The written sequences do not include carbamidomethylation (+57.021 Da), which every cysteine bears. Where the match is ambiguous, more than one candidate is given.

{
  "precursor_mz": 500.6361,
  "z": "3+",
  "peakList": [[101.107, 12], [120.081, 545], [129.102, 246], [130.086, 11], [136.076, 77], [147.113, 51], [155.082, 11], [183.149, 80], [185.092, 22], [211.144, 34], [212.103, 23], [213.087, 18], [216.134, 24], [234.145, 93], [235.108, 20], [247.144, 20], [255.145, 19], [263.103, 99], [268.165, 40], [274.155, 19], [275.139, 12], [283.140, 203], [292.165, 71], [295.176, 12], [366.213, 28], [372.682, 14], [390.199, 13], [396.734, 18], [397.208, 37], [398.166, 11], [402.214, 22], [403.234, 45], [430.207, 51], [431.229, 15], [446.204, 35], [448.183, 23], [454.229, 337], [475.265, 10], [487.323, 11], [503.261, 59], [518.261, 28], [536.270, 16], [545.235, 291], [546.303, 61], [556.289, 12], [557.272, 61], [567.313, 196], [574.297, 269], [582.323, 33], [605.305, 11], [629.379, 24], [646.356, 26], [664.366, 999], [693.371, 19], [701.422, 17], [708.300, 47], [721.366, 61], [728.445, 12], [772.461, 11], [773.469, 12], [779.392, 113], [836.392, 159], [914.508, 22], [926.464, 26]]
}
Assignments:
m/z 147.113: y1
m/z 487.323: y5
m/z 701.422: y7
m/z 772.461: y8
m/z 629.379: b5
m/z 728.445: b6
m/z 914.508: b8
m/z 129.102: y1-H2O
m/z 130.086: y1-NH3
m/z 101.107: imm K
m/z 136.076: imm Y
Plausible peptides:
- YIRPVVADVAVVAK	highly likely
PTMs: none
Calculated monoisotopic mass: 1498.8871 Da
Mass error: -0.5 ppm
Explained intensity: 10%
Backbone bonds with an ion: 6 of 13
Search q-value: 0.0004
Measured neutral mass: 1498.886 Da

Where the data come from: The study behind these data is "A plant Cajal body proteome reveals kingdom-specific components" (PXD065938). Taxonomy: Nicotiana benthamiana. Recorded for this sample: material: leaf nuclear fractions and isolated Cajal bodies; extract: fluorescence-activated sorted nuclei and particles, crosslink reversed; method: label-free, Orbitrap Exploris 480, top20 HCD; pooled peak list. For digestion, trypsin was used. These are deconvoluted peaks, so an ion of higher charge, the precursor included, can appear at its 1+ m/z.